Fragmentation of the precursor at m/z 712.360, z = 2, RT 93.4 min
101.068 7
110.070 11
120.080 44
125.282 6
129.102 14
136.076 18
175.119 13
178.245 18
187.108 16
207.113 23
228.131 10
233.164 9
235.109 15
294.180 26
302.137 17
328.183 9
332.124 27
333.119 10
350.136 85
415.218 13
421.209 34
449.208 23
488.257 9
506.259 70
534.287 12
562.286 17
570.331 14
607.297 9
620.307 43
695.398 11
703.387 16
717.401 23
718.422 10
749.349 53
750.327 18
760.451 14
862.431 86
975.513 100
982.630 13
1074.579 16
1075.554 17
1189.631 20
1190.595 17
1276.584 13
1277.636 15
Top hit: FSDVLLENPDFK (0.99)
Mods: none
Elemental formula: C66H98N14O21
Calculated mass: 1422.7031 Da
Intensity explained: 69%
Backbone bonds with an ion: 8 of 11
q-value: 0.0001
Measured neutral mass: 1422.705 Da
Order taken from the database: F1-S2, P9-D10, F11-K12
Marked peaks:
| m/z | ion |
|---|---|
| 120.08 | immonium F |
| 129.10 | y1-H2O |
| 207.11 | a2 |
| 235.11 | b2 |
| 294.18 | y2 |
| 302.14 | int. SDV |
| 332.12 | b3-H2O |
| 350.14 | b3 |
| 415.22 | int. SDVL |
| 421.21 | a4 |
| 449.21 | b4 |
| 488.26 | y8++ |
| 506.26 | y4 |
| 562.29 | b5 |
| 620.31 | y5 |
| 749.35 | y6 |
| 862.43 | y7 |
| 975.51 | y8 |
| 1074.58 | y9 |
| 1189.63 | y10 |

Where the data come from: Sample details: organism: Saccharomyces cerevisiae. Proteolysis: trypsin. Method used for fragmentation: HCD.